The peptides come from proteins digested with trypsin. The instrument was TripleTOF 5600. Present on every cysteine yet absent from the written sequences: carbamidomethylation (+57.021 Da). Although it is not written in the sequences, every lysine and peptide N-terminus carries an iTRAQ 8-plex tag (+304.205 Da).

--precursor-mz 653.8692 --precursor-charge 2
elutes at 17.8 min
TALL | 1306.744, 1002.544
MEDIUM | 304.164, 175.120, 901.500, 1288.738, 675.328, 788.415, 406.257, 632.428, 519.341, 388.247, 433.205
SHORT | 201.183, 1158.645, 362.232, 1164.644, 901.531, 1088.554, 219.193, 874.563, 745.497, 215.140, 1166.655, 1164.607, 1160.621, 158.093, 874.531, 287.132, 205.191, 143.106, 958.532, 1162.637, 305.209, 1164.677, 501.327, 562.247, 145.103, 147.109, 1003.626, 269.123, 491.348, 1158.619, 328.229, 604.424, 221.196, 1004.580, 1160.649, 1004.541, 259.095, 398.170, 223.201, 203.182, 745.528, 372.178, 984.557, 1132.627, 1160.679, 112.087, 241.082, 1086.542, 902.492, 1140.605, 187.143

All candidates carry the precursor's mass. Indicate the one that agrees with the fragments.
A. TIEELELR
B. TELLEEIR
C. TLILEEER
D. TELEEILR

C, which is TLILEEER.

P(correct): 0.99
Ion assignments:
175.120 → y1
304.164 → y2
433.205 → y3
562.247 → y4
675.328 → y5
788.415 → y6
901.500 → y7
406.257 → b1
519.341 → b2
632.428 → b3
874.563 → b5
1132.627 → b7
158.093 → y1-NH3
287.132 → y2-NH3
501.327 → b2-H2O
491.348 → a2
604.424 → a3
1306.744 → precursor
372.178 → int LEE
112.087 → immonium R-NH3